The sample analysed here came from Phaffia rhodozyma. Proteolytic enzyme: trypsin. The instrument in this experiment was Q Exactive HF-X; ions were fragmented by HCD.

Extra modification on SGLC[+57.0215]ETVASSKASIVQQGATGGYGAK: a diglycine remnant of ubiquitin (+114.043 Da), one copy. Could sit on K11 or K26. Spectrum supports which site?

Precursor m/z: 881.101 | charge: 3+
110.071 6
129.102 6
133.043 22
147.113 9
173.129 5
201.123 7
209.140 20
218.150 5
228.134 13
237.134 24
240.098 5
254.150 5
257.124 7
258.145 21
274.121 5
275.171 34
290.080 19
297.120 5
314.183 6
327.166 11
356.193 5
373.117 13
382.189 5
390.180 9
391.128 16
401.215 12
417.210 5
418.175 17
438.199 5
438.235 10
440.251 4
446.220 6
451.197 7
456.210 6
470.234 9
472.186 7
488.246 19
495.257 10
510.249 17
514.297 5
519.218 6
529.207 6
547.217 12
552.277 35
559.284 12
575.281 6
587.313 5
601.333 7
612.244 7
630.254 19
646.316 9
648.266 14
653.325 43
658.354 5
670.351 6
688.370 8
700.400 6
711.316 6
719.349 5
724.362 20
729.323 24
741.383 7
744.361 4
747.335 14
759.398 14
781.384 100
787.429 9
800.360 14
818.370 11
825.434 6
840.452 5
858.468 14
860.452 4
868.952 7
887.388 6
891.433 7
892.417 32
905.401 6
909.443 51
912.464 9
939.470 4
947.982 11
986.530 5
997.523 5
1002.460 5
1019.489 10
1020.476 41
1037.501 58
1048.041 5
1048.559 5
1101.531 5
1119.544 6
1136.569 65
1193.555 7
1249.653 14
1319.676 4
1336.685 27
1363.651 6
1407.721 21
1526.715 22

The modification is on K11: SGLC[+57.0215]ETVASSK[+114.0429]ASIVQQGATGGYGAK. Placement on K11 fits y9 at 781.384, y11 at 1037.501 and y12 at 1136.569; placement on K26 does not.

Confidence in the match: 99%
Annotation:
129.102  y1-H2O
133.043  immonium C(cam)
147.113  y1
201.123  y2-NH3
218.150  y2
228.134  int(VQ)
257.124  int(QQ)
258.145  b3
274.121  int(LC[+57.0215])
275.171  y3
290.080  int(C[+57.0215]E)
314.183  int(K[+114.0429]A)
327.166  y7^2+
356.193  int(VQQ)
373.117  int(C[+57.0215]ET-H2O)
382.189  y9-H2O^2+
390.180  a4
391.128  int(C[+57.0215]ET)
401.215  int(SK[+114.0429]A)
417.210  int(SSK[+114.0429])
418.175  b4
438.235  y4
446.220  y10-H2O^2+
488.246  int(ASSK[+114.0429])
495.257  y5
510.249  y11-H2O^2+
514.297  int(K[+114.0429]ASI)
529.207  b5-H2O
547.217  b5
552.277  y6
630.254  b6-H2O
648.266  b6
653.325  y7
724.362  y8
729.323  b7-H2O
744.361  b14-H2O^2+
747.335  b7
781.384  y9
800.360  b8-H2O
818.370  b8
825.434  y16^2+
868.952  y17^2+
887.388  b9-H2O
891.433  y10-H2O
892.417  y10-NH3
905.401  b9
909.443  y10
912.464  y18^2+
939.470  y19-NH3^2+
947.982  y19^2+
997.523  y20^2+
1019.489  y11-H2O
1020.476  y11-NH3
1037.501  y11
1048.041  y21^2+
1119.544  y12-NH3
1136.569  y12
1249.653  y13
1336.685  y14
1407.721  y15